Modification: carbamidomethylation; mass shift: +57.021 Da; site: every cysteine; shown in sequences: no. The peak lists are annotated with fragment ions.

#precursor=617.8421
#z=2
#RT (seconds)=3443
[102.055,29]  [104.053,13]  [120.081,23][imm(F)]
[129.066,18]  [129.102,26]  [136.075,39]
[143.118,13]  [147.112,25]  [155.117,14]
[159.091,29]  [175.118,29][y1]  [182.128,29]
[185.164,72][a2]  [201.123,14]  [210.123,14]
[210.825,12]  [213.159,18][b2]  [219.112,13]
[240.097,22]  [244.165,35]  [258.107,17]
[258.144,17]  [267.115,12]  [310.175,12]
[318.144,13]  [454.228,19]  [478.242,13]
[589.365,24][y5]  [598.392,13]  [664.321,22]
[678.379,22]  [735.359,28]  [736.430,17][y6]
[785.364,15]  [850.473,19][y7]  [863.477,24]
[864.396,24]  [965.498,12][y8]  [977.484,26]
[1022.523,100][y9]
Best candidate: VLGDNFSTIIR (almost certain)
PTMs: none | Formula: C55H91N15O17 | Theoretical neutral mass: 1233.6717 Da | Bonds covered: 6 of 10 | Source protein: Phosphatidylinositol-3-phosphatase SAC1 (LOC116296416, A0A6P8HY43) | Location: 320-330 | Neutral mass: 1233.670 Da | Order taken from the database: V1-L2, S7-I10

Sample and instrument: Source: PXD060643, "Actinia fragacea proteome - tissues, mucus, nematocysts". The sample was sourced from Actinia fragacea. The sample: material: nematocysts; extract: SDT buffer protein extract, trypsin digest. The proteins underwent trypsin digestion. The spectra were recorded on Q Exactive HF.